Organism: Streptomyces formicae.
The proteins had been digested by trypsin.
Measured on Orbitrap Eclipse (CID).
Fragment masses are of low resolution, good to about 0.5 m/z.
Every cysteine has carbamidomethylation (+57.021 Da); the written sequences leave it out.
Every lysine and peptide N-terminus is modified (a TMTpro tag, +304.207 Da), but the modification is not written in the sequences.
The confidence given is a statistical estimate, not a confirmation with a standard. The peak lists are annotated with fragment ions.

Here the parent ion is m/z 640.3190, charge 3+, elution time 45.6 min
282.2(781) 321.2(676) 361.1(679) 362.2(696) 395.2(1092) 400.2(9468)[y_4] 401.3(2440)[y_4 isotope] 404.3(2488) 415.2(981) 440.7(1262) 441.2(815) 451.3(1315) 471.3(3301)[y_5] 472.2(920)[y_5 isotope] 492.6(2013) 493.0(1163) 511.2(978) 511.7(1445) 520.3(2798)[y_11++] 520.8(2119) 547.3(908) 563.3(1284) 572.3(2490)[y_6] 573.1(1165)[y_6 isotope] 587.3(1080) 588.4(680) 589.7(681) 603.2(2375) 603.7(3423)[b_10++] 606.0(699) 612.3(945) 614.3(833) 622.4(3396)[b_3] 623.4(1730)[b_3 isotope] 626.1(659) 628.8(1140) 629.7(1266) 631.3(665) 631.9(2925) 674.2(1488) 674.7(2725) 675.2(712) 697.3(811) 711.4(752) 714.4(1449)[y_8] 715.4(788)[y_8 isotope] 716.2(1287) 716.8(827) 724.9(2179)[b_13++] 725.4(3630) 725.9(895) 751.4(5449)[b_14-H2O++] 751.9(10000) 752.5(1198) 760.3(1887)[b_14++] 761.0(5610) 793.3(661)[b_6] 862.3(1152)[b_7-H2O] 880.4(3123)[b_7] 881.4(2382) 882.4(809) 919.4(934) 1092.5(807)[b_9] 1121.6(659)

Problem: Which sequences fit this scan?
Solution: SDDGGGSPDIAATAPAGR
Est. probability: 99%

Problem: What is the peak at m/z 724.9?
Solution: Peak at m/z 724.9, assigned b_13++: the first 13 residues (SDDGGGSPDIAAT), charge 2+.

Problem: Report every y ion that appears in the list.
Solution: y4, y5, y6, y8 and y11.